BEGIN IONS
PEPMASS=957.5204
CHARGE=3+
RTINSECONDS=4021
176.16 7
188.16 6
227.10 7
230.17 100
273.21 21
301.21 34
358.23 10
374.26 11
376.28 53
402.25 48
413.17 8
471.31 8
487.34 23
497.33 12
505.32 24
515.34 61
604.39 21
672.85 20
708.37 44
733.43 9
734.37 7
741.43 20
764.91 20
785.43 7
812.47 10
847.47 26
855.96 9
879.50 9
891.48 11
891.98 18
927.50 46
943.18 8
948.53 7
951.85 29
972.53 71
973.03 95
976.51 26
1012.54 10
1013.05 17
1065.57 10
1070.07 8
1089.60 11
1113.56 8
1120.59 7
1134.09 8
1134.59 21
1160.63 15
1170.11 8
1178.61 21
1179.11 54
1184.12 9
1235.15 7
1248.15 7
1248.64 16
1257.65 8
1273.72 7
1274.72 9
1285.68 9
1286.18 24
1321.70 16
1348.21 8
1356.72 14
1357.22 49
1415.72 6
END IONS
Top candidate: (tmt)-ATLPEADGERQSILAIQ(deam)NEVEK(tmt) [very strong, 99%]
PTMs: a TMT 6/10/11-plex tag on the N-terminus, deamidation on Q17 and a TMT 6/10/11-plex tag on K22
Monoisotopic mass: 2869.5439 Da
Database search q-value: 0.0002
Protein match: Alpha-actinin-2 (Actn2, Q9JI91)
Residues: 563-584
Organism: Mus musculus
Fragment annotation: y1 = 376.28; y2 = 505.32; y3 = 604.39; y4 = 733.43; y5 = 847.47; y6 = 976.51; y7 = 1089.60; y8 = 1160.63; y9 = 1273.72; y13 2+ = 879.50; y15 2+ = 972.53; y17 2+ = 1065.57; y19 2+ = 1178.61; y20 2+ = 1235.15; y21 2+ = 1285.68; b1 = 301.21; b2 = 402.25; b3 = 515.34; b5 = 741.43; b6 = 812.47; b7 = 927.50; b9 = 1113.56; b14 2+ = 855.96; b15 2+ = 891.48; b17 2+ = 1012.54; b19 2+ = 1134.09; b21 2+ = 1248.15; b3-H2O = 497.33; b12-NH3 2+ = 734.37; a1 = 273.21; a2 = 374.26; a3 = 487.34; precursor-NH3 3+ = 951.85; int PE = 227.10; int PEAD = 413.17; cleaved tag = 230.17; b15 2+ iso1 = 891.98; y15 2+ iso1 = 973.03; b17 2+ iso1 = 1013.05; b19 2+ iso1 = 1134.59; y19 2+ iso1 = 1179.11; b21 2+ iso1 = 1248.64; y9 iso1 = 1274.72; y21 2+ iso1 = 1286.18

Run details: The biological material was derived from Mus musculus. Sample details: strain: C57BL/6J; material: quadriceps muscle; extract: TiO2 phosphopeptide enrichment (acetyl-lysine flow-through); sex: female; mixed groups: young, aged, aged + Corylin, pooled reference. Digestion: trypsin. Instrument for these spectra: Orbitrap Fusion Lumos.